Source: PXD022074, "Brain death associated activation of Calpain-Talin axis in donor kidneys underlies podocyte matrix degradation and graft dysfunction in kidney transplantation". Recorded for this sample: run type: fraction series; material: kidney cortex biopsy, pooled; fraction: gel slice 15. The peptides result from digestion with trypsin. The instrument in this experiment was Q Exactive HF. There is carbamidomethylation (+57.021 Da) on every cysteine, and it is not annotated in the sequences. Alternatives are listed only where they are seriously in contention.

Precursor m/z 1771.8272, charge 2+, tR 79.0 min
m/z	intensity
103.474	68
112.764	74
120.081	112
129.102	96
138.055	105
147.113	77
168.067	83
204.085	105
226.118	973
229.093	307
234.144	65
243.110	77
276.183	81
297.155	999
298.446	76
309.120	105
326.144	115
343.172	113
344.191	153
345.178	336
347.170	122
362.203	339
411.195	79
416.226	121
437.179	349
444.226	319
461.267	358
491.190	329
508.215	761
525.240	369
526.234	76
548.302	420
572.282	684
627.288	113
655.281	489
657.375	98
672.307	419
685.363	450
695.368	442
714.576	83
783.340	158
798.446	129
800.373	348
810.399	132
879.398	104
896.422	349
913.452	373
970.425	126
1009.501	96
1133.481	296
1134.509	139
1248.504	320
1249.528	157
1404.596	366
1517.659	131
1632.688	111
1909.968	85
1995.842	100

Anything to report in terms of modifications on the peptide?
No, there is none to report.

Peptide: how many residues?
31 residues.

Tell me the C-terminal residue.
K, lysine.

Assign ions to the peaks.
y1: 147.113
y2: 234.144
y3: 362.203
y4: 461.267
y5: 548.302
y6: 695.368
y7: 810.399
y8: 970.425
y9: 1133.481
y10: 1248.504
y12: 1404.596
y17: 1995.842
b2: 229.093
b3: 326.144
b5: 525.240
b6: 672.307
b7: 800.373
b8: 913.452
y1-H2O: 129.102
y3-H2O: 344.191
y3-NH3: 345.178
b3-NH3: 309.120
b4-NH3: 437.179
b5-NH3: 508.215
b6-NH3: 655.281
b7-NH3: 783.340
b8-NH3: 896.422
b9-NH3: 1009.501
int(PQ): 226.118
int(PQA): 297.155
int(QAF): 347.170
int(NPQA): 411.195
int(PQAF): 444.226
int(PQAFQ): 572.282
int(PQAFQI): 685.363
F immonium: 120.081

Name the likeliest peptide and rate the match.
NNPQAFQILSSTFVDFTDIGVDYCDFSVQSK
Estimated confidence: 99%

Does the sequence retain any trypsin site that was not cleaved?
No, none.

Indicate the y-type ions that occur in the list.
y1, y2, y3, y4, y5, y6, y7, y8, y9, y10, y12 and y17.